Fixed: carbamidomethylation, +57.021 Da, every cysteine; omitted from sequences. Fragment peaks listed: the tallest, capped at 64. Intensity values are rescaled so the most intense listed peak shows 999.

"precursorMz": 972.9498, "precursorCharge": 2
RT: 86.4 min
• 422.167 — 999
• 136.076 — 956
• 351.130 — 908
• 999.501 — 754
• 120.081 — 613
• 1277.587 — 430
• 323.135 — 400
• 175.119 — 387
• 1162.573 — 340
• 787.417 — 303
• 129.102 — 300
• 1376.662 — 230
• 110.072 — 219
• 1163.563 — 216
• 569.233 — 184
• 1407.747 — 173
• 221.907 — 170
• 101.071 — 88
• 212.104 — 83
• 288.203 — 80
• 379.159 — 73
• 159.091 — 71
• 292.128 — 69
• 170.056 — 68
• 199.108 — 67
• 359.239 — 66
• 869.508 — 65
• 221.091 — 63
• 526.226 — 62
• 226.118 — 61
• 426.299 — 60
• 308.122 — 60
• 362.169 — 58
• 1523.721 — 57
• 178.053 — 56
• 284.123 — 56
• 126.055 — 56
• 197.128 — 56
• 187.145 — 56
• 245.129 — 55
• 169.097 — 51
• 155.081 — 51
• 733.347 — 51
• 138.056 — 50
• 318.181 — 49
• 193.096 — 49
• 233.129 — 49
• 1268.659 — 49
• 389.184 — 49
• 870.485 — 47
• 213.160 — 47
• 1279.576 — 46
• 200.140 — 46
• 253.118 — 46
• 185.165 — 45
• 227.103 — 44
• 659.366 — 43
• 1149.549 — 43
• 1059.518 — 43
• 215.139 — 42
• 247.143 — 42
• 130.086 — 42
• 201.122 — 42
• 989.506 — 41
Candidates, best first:
- (carb)-SGYAFVDYPDQNWAIR (high)
Elemental formula: C89H121N23O27
Mass error: +2.5 ppm
Explained intensity: 72%
Organism: Homo sapiens
Order not fixed by the main ion series: S1-Y3, P9-D10, N12-W13
Interpreted peaks:
101.071 imm Q
120.081 imm F
136.076 imm Y
159.091 imm W
170.056 b2-H2O
175.119 y1
193.096 int. GY-CO
221.091 int. GY
247.143 int. FV
288.203 y2
292.128 int. GYA
318.181 int. AFV
323.135 a3
351.130 b3
359.239 y3
362.169 int. FVD
422.167 b4
569.233 b5
659.366 y5
787.417 y6
999.501 y8
1162.573 y9
1277.587 y10
1376.662 y11
1523.721 y12

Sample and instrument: In terms of species, the sample is from Homo sapiens. Experimental condition: material: colon tissue; method: LC-MS/MS, Q Exactive HF. Digestion enzyme: trypsin. Ion dissociation was performed by HCD.